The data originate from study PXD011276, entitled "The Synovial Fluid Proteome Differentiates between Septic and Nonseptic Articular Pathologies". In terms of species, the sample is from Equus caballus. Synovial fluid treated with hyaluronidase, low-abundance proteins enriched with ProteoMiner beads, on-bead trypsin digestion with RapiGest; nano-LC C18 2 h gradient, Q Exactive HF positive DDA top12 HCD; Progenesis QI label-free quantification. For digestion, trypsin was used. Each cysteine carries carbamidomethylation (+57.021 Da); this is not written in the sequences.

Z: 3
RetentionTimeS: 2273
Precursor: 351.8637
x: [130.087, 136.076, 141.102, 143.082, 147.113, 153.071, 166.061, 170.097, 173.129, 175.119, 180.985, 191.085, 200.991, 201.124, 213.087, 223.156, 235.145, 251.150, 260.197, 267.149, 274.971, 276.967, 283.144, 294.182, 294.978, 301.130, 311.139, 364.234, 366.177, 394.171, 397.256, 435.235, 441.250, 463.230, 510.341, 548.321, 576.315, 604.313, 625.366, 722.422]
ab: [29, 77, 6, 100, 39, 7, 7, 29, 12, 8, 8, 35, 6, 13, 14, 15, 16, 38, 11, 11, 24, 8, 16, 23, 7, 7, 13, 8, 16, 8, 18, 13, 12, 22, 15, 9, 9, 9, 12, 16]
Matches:
1. ISMPDIHLK, 99%
Mods: none | Theoretical neutral mass: 1052.5689 Da | Precursor mass error: +0.4 ppm | Intensity explained: 30% | Cleavages seen: 7 of 8 | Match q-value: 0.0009 | Protein match: AHNAK nucleoprotein (AHNAK, A0A3Q2HJF2) | Species: Equus caballus | Precursor neutral mass: 1052.569 Da | Order not shown by the fragments: I1-S2
Peak labels:
147.113 → y1
260.197 → y2
397.256 → y3
510.341 → y4
625.366 → y5
722.422 → y6
201.124 → b2
130.087 → y1-17
173.129 → a2
364.234 → internal-IHL
366.177 → internal-DIH
463.230 → internal-PDIH
576.315 → internal-PDIHL